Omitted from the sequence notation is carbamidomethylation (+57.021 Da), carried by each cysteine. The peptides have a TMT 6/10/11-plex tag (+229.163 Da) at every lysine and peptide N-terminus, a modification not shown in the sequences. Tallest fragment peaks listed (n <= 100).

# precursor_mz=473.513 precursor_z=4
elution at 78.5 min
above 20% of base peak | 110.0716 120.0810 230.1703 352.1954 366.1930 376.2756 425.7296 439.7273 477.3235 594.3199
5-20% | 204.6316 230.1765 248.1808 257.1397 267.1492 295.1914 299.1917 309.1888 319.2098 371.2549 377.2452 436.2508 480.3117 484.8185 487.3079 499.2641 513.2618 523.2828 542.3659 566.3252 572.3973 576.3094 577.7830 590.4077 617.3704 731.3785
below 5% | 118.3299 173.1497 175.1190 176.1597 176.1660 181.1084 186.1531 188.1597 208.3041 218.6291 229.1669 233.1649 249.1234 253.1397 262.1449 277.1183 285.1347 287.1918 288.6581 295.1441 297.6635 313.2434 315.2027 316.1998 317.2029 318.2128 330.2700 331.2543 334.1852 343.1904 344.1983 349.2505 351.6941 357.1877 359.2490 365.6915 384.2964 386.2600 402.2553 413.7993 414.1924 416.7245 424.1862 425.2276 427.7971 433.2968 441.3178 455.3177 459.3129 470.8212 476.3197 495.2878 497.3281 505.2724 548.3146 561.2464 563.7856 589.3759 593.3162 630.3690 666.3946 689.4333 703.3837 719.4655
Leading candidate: S(-h2o)HSAHFFEFLTK [tentative, 55%]; alternatively SHS(-h2o)AHFFEFLTK [doubtful, 30%]
The peaks do not settle the modification site.
Labelled peaks under the best match: 120.0810 [imm F]; 230.1703 [whole tag]; 110.0716 [imm H]; 376.2756 [y1]; 477.3235 [y2]; 366.1930 [b5++]; 594.3199 [b4]; 439.7273 [b6++]; 523.2828 [b3]; 731.3785 [b5]; 576.3094 [b4-H2O]; 577.7830 [b8++]; 436.2508 [b2]; 267.1492 [internal FF-CO]; 513.2618 [b7++]; 566.3252 [a4]; 299.1917 [b1]; 590.4077 [y3]; 572.3973 [y3-H2O]; 257.1397 [internal HF-CO]; 703.3837 [a5]; 285.1347 [internal HF]; 277.1183 [internal FE]; 295.1441 [internal FF]; 357.1877 [b5-H2O++]; 262.1449 [b3++]; 459.3129 [y2-H2O]; 505.2724 [b3-H2O]; 287.1918 [y3-NH3++]; 253.1397 [b3-H2O++]; 495.2878 [a3]; 249.1234 [internal FE-CO]; 424.1862 [internal FFE]; 719.4655 [y4-H2O]; 218.6291 [b2++]; 297.6635 [b4++]; 288.6581 [b4-H2O++]; 359.2490 [y1-NH3]; 561.2464 [internal HFFE]

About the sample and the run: The sample was prepared from Homo sapiens. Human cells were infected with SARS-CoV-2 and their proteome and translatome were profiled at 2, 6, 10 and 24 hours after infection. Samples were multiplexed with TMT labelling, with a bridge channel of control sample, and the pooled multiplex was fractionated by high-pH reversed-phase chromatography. Conditions of this sample: run type: fraction series; material: cells; fraction: 8. Proteolysis: trypsin. The peptide ions were fragmented by HCD; the mass spectrometer was Q Exactive HF.